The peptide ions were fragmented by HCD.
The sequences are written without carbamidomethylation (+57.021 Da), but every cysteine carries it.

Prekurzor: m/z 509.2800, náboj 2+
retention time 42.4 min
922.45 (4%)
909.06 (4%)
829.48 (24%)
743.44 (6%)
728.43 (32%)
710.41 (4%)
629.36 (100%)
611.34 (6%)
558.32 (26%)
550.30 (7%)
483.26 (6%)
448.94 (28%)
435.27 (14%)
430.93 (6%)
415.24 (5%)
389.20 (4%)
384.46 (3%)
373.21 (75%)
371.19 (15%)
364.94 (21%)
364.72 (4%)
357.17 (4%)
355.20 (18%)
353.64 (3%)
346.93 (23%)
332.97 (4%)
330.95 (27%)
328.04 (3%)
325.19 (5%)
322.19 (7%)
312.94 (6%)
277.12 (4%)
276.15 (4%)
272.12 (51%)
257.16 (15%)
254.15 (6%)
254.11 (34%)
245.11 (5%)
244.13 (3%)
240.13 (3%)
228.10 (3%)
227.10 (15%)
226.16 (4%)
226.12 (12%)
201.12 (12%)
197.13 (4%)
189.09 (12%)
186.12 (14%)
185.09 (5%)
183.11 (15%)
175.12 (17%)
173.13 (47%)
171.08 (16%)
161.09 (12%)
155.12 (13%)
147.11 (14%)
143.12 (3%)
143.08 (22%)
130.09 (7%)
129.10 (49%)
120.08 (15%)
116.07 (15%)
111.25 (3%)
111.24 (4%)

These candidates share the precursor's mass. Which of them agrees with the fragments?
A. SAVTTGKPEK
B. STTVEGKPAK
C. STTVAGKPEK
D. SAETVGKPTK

Select C (STTVAGKPEK). Matching b and y ions: 4 for A, 8 for B, 11 for C and 1 for D.

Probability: 0.99
What each peak is: y1 = 147.11, y2 = 276.15, y3 = 373.21, y5 = 558.32, y6 = 629.36, y7 = 728.43, y7++ = 364.72, y8 = 829.48, y8++ = 415.24, b2 = 189.09, b4 = 389.20, y1-H2O = 129.10, y1-NH3 = 130.09, y3-H2O = 355.20, y7-H2O = 710.41, b2-H2O = 171.08, b3-H2O = 272.12, b4-H2O = 371.19, a2 = 161.09, int TV-CO = 173.13, int TV-H2O = 183.11, int GK = 186.12, int TV = 201.12, int KP = 226.16, int PE = 227.10, int AGK = 257.16